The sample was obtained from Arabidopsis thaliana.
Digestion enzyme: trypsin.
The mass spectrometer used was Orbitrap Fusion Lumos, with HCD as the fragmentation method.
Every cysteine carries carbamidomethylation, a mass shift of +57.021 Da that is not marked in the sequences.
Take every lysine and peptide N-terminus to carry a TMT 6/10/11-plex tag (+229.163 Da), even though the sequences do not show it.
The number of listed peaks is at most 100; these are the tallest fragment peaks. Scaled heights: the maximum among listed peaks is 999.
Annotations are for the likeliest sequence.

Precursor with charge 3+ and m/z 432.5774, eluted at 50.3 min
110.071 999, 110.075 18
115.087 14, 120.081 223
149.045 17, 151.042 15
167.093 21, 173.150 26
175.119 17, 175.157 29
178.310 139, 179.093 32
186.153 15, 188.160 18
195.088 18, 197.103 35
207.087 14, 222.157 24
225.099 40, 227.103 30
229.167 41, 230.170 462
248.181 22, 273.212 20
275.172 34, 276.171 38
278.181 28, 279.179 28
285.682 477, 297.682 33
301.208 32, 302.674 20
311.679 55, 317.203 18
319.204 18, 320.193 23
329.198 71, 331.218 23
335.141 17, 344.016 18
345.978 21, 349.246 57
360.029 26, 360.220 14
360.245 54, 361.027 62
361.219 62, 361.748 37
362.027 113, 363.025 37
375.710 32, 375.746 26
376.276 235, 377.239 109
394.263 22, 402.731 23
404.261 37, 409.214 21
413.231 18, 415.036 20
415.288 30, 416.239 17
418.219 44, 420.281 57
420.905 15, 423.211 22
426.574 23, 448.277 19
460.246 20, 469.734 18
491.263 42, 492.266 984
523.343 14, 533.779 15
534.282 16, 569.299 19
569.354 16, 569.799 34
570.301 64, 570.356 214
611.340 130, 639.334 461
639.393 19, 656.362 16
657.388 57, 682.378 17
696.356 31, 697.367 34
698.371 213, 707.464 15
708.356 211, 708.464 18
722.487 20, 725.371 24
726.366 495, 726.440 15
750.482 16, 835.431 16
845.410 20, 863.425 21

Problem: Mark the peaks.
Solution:
110.071 imm. H
492.266 b2
726.366 b4
285.682 y3(2+)
230.170 cleaved tag
639.334 b3
376.276 y1
120.081 imm. F
570.356 y3
698.371 a4
708.356 b4-H2O
611.340 a3
377.239 b1
329.198 y4(2+)
349.246 a1
657.388 y4
225.099 int. SH
197.103 int. SH-CO
415.288 y2-H2O
426.574 precursor-H2O(3+)
320.193 y4-H2O(2+)
402.731 y5(2+)
423.211 b5-H2O(2+)
167.093 int. HG-CO
863.425 b5
460.246 y6(2+)
845.410 b5-H2O
195.088 int. HG
835.431 a5
207.087 int. SH-H2O

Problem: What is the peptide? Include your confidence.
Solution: FDFSHGK
Confidence: confident

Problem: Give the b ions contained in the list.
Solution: b1, b2, b3, b4 and b5.

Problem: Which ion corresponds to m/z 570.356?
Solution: m/z 570.356 = y3; the last 3 residues (HGK), charge 1+.

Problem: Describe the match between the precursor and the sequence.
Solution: Error in ppm: +2.2 (calculated m/z 432.5765).

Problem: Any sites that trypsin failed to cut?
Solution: It has none.